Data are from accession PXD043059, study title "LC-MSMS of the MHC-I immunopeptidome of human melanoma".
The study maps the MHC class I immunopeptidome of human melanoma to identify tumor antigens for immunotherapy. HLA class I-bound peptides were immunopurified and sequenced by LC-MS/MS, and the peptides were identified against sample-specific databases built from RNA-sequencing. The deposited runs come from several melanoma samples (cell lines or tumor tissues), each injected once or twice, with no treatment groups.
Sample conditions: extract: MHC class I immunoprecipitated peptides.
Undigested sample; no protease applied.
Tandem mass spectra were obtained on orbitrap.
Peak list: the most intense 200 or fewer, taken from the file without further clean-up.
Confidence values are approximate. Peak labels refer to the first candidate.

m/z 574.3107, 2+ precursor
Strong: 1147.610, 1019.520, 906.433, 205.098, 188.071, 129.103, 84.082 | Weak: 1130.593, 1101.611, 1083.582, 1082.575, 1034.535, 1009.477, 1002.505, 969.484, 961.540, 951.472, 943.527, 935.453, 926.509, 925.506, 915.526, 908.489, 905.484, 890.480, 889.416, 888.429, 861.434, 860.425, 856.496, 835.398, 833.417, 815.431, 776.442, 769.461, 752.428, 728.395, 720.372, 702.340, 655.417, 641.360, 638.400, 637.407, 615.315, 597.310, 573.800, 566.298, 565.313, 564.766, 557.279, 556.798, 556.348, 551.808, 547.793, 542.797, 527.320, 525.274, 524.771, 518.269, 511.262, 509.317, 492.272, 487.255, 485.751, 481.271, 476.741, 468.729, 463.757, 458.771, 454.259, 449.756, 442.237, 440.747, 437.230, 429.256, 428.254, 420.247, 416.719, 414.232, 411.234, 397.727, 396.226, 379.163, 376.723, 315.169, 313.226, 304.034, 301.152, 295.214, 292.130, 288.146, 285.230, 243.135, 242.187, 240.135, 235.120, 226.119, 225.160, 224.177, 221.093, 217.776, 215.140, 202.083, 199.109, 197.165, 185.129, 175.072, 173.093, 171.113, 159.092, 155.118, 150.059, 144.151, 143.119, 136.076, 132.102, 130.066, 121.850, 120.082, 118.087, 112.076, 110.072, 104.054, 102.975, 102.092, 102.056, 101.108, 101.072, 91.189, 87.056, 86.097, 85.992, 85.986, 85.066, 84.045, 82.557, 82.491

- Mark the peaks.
  84.08 is imm. K-NH3 | 86.10 is imm. L/I | 87.06 is imm. N | 101.11 is a1 | 159.09 is imm. W | 205.10 is y1 | 224.18 is b2-H2O | 225.16 is b2-NH3 | 242.19 is b2 | 285.23 is a3 | 292.13 is y2 | 295.21 is b3-H2O | 301.15 is internal VNS | 313.23 is b3 | 315.17 is internal ADK | 376.72 is b7-NH3^2 | 379.16 is y3 | 428.25 is b4 | 429.26 is b4+i | 463.76 is b9-NH3^2 | 556.35 is b5 | 637.41 is b6-H2O | 655.42 is b6 | 720.37 is y6 | 752.43 is b7-NH3 | 769.46 is b7 | 835.40 is y7 | 856.50 is b8 | 888.43 is y8-H2O | 889.42 is y8-NH3 | 906.43 is y8 | 915.53 is a9 | 925.51 is b9-H2O | 926.51 is b9-H2O+i | 943.53 is b9 | 1019.52 is y9 | 1147.61 is precursor

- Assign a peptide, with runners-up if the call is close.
  KLADKVNSSW - confident

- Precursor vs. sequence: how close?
  The expected m/z is 574.3089, making the error +3.1 ppm.

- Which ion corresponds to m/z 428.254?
  m/z 428.254 corresponds to b4, i.e. the first 4 residues (KLAD), charge 1+.